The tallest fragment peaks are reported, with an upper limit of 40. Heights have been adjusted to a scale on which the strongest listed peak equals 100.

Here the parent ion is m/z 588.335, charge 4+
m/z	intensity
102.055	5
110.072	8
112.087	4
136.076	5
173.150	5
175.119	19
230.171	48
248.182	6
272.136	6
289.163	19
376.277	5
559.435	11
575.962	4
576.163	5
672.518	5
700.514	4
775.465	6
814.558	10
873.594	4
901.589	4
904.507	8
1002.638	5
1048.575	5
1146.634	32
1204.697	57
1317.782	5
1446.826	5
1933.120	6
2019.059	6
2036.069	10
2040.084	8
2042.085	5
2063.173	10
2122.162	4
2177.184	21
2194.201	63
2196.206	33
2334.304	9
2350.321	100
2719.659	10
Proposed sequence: [TMT6plex]-K[TMT6plex]LNSTSDIEEK[TMT6plex]ENR
Est. probability: 0.99
Alternatives: none close
Modified residues: a TMT 6/10/11-plex tag on the N-terminus, a TMT 6/10/11-plex tag on K1 and a TMT 6/10/11-plex tag on K11; Chemical formula: C91[13C]12H175N24[15N]3O34; Matched intensity: 62%; Protein match: Protein phosphatase 1 regulatory subunit 12B (PPP1R12B, O60237)
Explained peaks: 102.055 immonium E, 112.087 immonium R-NH3, 175.119 y1, 230.171 tag ion, 272.136 y2-NH3, 289.163 y2, 559.435 a1, 672.518 a2, 700.514 b2, 775.465 y4, 814.558 b3, 873.594 a4, 901.589 b4, 904.507 y5, 1002.638 b5, 1146.634 y7, 1204.697 b7, 1317.782 b8, 1446.826 b9, 1933.120 b11, 2350.321 precursor

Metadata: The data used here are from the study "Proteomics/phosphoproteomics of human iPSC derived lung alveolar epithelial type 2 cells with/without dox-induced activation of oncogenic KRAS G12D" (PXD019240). Sampled organism(s): Homo sapiens. Proteolysis: trypsin. The instrument was Q Exactive HF-X. Fragment m/z values are singly charged equivalents where a charge could be assigned, and as recorded otherwise.